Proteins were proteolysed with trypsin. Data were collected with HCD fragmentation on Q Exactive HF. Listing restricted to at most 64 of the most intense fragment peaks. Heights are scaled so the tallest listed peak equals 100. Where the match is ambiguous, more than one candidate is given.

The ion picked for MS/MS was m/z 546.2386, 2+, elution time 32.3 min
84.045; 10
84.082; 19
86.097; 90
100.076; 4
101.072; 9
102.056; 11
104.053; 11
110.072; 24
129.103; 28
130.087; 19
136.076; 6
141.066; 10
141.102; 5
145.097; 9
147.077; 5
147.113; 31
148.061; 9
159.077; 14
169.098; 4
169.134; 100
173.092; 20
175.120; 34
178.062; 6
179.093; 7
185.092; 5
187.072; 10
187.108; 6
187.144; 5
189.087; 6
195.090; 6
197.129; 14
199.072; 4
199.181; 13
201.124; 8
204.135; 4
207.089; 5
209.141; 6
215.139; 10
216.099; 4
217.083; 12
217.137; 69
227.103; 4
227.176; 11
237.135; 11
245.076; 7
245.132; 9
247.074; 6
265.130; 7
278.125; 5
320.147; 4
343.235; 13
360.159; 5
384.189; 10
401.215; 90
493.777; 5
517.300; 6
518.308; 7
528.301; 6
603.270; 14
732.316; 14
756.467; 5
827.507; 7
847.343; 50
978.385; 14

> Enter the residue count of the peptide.
Residues: 9.

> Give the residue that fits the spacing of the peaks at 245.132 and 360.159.
The distance between the peaks is 115.027, which fits the residue mass of aspartate (D), 115.027.

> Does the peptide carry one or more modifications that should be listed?
No, none to report.

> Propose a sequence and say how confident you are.
1. LMDESDPER, 99%

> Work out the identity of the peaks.
86.097 is Imm-L/I; 401.215 is y3; 217.137 is a2; 847.343 is y7; 175.120 is y1; 732.316 is y6; 978.385 is y8; 603.270 is y5; 217.083 is ES internal; 104.053 is Imm-M; 102.056 is Imm-E; 84.045 is Imm-E-18; 384.189 is y3-17; 245.132 is b2; 245.076 is DE internal; 247.074 is MD internal; 189.087 is ES-28 internal; 360.159 is b3; 227.103 is PE internal; 199.072 is ES-18 internal